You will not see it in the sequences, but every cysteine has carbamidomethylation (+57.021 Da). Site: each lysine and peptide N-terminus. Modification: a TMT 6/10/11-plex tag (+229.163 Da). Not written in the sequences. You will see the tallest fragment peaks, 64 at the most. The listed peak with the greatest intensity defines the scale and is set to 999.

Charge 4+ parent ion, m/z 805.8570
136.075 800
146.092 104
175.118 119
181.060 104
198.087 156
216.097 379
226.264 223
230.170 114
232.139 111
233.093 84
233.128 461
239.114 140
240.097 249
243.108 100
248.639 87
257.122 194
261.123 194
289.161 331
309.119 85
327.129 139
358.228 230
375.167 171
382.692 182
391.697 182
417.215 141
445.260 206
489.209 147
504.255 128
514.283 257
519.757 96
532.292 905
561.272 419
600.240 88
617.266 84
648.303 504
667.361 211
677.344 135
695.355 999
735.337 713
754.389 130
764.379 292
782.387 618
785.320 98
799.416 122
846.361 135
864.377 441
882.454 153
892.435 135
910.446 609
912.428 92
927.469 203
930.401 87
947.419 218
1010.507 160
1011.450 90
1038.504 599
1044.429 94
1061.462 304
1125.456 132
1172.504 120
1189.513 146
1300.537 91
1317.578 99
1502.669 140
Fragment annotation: 175.12 -> y1 | 232.14 -> y2 | 289.16 -> y3 | 417.22 -> y4 | 504.26 -> y5 | 561.27 -> y6 | 648.30 -> y7 | 735.34 -> y8 | 864.38 -> y9 | 1125.46 -> y11 | 358.23 -> b1 | 445.26 -> b2 | 532.29 -> b3 | 695.36 -> b4 | 782.39 -> b5 | 910.45 -> b6 | 1038.50 -> b7 | 846.36 -> y9-H2O | 947.42 -> y10-CH4SO | 1061.46 -> y11-CH4SO | 1189.51 -> y12-CH4SO | 1317.58 -> y13-CH4SO | 514.28 -> b3-H2O | 677.34 -> b4-H2O | 764.38 -> b5-H2O | 892.44 -> b6-H2O | 667.36 -> a4 | 754.39 -> a5 | 882.45 -> a6 | 1010.51 -> a7 | 198.09 -> int(SQ-H2O) | 216.10 -> int(SQ) | 233.13 -> int(PY-CO) | 243.11 -> int(NQ) | 257.12 -> int(QQ) | 261.12 -> int(PY) | 375.17 -> int(PYN) | 489.21 -> int(PYNN) | 617.27 -> int(PYNNQ) | 136.08 -> immonium Y | 230.17 -> tag ion
Proposed peptide: QSSYSQQPYNNQGQQQNM(ox)ESSGSQGGR
Conf.: confident, 99%
Other possibilities: none found
Modifications: oxidation on M18
Molecular formula: C125[13C]4H199N42[15N]O52S
Monoisotopic mass: 3219.4074 Da
Explained intensity: 81%
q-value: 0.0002
Taxon: Homo sapiens
Precursor neutral mass: 3219.399 Da
Stretches of unproven order: P8-Q16, N17-M18

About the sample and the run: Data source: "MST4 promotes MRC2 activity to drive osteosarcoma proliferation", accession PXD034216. The sample analysed here came from Homo sapiens. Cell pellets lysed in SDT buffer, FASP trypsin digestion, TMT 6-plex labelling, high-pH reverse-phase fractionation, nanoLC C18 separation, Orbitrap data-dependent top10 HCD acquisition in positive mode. Sample details: strain: SaOS-2; material: osteosarcoma cells; tmt mix: MST4 overexpression and empty vector control, three replicates each. Enzyme used for proteolysis: trypsin. The measurements used Orbitrap Fusion as the mass spectrometer and HCD for fragmentation.